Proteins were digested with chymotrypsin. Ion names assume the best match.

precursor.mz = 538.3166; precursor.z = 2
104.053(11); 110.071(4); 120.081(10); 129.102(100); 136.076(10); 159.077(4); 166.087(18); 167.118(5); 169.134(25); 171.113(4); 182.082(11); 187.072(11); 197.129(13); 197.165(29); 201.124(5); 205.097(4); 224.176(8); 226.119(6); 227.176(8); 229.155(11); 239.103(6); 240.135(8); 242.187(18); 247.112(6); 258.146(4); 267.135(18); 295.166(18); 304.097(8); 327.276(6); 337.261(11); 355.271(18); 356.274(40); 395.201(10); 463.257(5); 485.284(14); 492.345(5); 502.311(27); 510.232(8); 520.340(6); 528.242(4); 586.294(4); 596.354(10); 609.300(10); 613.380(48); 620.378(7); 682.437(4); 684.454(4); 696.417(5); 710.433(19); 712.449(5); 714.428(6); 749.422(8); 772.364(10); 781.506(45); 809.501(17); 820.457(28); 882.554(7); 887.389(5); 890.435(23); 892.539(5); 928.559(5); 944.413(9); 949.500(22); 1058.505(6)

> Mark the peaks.
166.087,y1 +F
267.135,y2 +T
463.257,y4 +PV
485.284,b4
613.380,b5 +K
710.433,b6 +P
809.501,b7 +V
596.354,b5-NH3
892.539,b8-H2O
682.437,a6
781.506,a7
120.081,Imm-F

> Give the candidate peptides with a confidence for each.
RLTNKPVTF
Chance of being right: 0.99
Other contenders: nothing close

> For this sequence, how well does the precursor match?
m/z calculated: 538.3166. Resulting error: +0.1 ppm.

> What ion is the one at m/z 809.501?
The peak at m/z 809.501 belongs to b7, i.e. the first 7 residues (RLTNKPV), charge 1+.